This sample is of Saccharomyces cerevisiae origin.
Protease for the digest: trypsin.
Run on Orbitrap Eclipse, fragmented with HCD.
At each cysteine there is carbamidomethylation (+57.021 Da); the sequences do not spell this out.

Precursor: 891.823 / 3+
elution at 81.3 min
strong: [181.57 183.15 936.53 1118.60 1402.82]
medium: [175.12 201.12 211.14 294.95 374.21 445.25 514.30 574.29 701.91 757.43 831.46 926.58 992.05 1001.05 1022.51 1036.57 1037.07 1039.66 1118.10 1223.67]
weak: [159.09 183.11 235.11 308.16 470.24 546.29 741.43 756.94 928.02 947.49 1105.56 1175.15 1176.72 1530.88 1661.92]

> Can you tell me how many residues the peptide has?
22 residues long.

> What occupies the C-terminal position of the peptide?
R = arginine.

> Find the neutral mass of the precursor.
Result 2672.447 Da; calc: (m/z − 1.00728) × 3.

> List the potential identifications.
1) EVPLYAEPIMQPEHLQK[Acetyl]IIQVR [high]

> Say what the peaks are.
175.12 = y1+; 183.15 = int(PL-CO); 201.12 = a2+; 211.14 = int(PL); 235.11 = int(YA); 308.16 = b3-H2O+; 374.21 = int(PLY); 445.25 = int(PLYA); 470.24 = int(PIMQ); 574.29 = int(PLYAE); 701.91 = y11++; 756.94 = y12-H2O++; 757.43 = y12-NH3++; 831.46 = y13++; 926.58 = y7+; 928.02 = y15-NH3++; 936.53 = y15++; 992.05 = y16-H2O++; 1001.05 = y16++; 1036.57 = y17++; 1037.07 = y17++ 13C; 1039.66 = y8+; 1118.10 = y18++; 1118.60 = y18++ 13C; 1176.72 = y9+; 1402.82 = y11+; 1530.88 = y12+; 1661.92 = y13+

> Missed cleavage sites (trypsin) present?
Missed sites: 0.

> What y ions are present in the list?
y1, y7, y8, y9, y11, y12, y13, y15, y16, y17 and y18.

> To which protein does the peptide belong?
A-factor-processing enzyme (STE23, Q06010), residues 294 to 315.